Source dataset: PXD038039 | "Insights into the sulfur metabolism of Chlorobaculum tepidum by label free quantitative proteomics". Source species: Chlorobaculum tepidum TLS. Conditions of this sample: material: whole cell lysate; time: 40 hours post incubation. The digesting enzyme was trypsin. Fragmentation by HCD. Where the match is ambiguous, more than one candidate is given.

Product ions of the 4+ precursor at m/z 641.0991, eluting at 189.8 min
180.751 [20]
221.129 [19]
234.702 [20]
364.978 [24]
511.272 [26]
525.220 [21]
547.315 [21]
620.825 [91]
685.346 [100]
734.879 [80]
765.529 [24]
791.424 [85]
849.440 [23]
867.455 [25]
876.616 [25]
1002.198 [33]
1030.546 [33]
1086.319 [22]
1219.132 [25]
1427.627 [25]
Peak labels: 620.825 y11++; 685.346 y12++ +E; 734.879 y13++ +V; 791.424 y14++ +L; 867.455 b8; 547.315 b10++ +IL; 849.440 b8-H2O
Shortlist:
* QKPEELAAILVEGVLSGAYRFDR	60%
Neutral mass: 2560.367 Da